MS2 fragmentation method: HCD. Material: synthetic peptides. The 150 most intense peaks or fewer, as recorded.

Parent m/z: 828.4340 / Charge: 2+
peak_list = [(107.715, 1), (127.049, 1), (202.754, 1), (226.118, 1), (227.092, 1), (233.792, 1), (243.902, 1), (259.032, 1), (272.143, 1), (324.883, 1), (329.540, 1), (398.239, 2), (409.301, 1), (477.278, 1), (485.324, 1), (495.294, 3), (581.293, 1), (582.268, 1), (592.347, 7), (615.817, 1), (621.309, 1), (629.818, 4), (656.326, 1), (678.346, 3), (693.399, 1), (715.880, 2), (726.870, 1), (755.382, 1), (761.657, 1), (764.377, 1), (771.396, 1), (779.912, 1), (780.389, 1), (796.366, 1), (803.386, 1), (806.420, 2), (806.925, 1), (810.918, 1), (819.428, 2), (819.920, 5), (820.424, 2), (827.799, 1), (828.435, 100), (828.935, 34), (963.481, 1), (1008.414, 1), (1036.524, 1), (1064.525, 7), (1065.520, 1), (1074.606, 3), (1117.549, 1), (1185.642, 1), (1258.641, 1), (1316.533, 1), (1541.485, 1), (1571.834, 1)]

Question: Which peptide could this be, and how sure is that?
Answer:
1. PQGGNQPQRTPPPPGK, probability 0.99

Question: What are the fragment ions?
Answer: 226.118 -> b2; 398.239 -> y4; 495.294 -> y5; 581.293 -> b11++; 582.268 -> b6; 592.347 -> y6; 621.309 -> b12-NH3++; 629.818 -> b12++; 678.346 -> b13++; 693.399 -> y7; 715.880 -> y14++; 726.870 -> b14++; 755.382 -> b15++; 771.396 -> y15-NH3++; 779.912 -> y15++; 819.428 -> precursor-H2O++; 819.920 -> precursor-NH3++; 820.424 -> precursor-NH3++ iso1; 828.435 -> precursor++; 828.935 -> precursor++ iso1; 963.481 -> b9; 1036.524 -> a10; 1064.525 -> b10; 1065.520 -> b10 iso1; 1074.606 -> y10; 1185.642 -> y11-NH3; 1258.641 -> b12

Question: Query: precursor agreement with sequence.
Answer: Compared with the calculated m/z (828.4343), the error amounts to -0.3 ppm.

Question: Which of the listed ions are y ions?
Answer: y4, y5, y6, y7, y10, y14 and y15.

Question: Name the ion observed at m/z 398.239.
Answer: m/z 398.239 is assigned as y4, that is, the last 4 residues (PPGK), charge 1+.